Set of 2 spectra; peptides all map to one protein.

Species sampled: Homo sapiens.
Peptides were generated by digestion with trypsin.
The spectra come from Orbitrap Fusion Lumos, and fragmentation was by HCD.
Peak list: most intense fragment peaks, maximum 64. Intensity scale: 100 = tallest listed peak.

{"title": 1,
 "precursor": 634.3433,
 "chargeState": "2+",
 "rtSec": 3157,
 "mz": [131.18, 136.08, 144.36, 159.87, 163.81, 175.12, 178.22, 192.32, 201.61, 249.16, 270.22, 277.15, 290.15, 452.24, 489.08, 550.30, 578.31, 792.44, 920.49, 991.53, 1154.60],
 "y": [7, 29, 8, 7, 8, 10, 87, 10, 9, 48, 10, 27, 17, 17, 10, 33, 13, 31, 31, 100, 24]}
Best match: IYAQK(+114.04)FIDR [99%]
Identified fragments:
991.53,y(7)
249.16,a(2)
550.30,y(4)
792.44,y(5)
920.49,y(6)
136.08,immonium Y
277.15,b(2)
1154.60,y(8)
452.24,y(6)-NH3++
290.15,y(2)
175.12,y(1)

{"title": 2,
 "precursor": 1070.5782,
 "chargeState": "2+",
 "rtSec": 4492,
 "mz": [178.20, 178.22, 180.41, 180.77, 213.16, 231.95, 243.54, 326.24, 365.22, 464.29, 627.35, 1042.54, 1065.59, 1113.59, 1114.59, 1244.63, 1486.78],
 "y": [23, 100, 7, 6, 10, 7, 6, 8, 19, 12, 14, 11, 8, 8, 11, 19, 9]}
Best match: VLIAQEK(+114.04)MATNTVYVFAK [99%]
Identified fragments:
365.22,y(3)
1244.63,y(11)
627.35,y(5)
464.29,y(4)
1042.54,y(9)
1114.59,y(10) M+1
213.16,b(2)
1486.78,y(12)
1113.59,y(10)
326.24,b(3)

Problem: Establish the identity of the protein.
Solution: DNA-directed RNA polymerase II subunit RPB2 (POLR2B, P30876).

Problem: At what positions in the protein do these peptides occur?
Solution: VLIAQEKMATNTVYVFAK (193-210), IYAQKFIDR (417-425).

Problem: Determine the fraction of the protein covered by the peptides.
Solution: Of the 1174 residues in the protein, the peptides cover 27, or 2%.